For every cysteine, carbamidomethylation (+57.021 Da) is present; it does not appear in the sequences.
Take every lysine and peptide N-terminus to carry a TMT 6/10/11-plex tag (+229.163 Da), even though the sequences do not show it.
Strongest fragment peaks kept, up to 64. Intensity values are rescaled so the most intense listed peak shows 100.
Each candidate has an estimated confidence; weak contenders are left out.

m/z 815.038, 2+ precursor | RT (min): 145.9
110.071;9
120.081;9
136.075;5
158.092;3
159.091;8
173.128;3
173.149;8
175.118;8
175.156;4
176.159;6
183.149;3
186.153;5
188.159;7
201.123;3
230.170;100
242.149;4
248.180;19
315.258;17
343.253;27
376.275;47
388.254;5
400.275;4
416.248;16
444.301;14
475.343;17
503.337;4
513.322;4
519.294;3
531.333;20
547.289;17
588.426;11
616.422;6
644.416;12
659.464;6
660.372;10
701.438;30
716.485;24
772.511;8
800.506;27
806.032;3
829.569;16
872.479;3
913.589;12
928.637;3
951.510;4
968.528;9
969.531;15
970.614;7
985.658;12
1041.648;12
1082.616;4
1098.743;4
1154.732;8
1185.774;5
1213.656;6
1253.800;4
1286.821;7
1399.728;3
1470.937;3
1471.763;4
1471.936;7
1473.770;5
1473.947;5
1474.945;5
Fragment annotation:
| m/z | ion |
|---|---|
| 230.170 | tag ion |
| 376.275 | y1 |
| 701.438 | b5 |
| 800.506 | b6 |
| 343.253 | b1 |
| 716.485 | y5 |
| 531.333 | b3 |
| 315.258 | a1 |
| 475.343 | y2 |
| 829.569 | y6 |
| 444.301 | b2 |
| 1041.648 | b9 |
| 985.658 | y8 |
| 913.589 | b7 |
| 644.416 | b4 |
| 588.426 | y3 |
| 772.511 | a6 |
| 1154.732 | b10 |
| 970.614 | b8 |
| 1286.821 | y11 |
| 659.464 | y4 |
| 616.422 | a4 |
| 1185.774 | y10 |
| 513.322 | b3-H2O |
| 1253.800 | b11 |
| 503.337 | a3 |
| 1098.743 | y9 |
| 242.149 | int(IGA) |
| 928.637 | y7 |
| 201.123 | int(SL) |
| 806.032 | precursor-H2O(2+) |
| 173.128 | int(SL-CO) |
Sequence: LTSLGVIGALVK
Conf.: 99%
Lower-ranked matches: none found
Elemental formula: C70[13C]8H139N15[15N]2O19; Monoisotopic mass: 1628.0642 Da; Matched intensity: 69%; Bond coverage: 11 of 11; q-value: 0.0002; Neutral mass: 1628.061 Da; Stretches of unproven order: none

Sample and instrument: The sample was taken from Mus musculus. The sample: material: primary lung fibroblasts; tmt channels: control, hypoosmotic, hyperosmotic, low temperature, high temperature (duplicates) mixed in one run. Enzyme: trypsin. Fragment spectra were generated by HCD and measured on Q Exactive.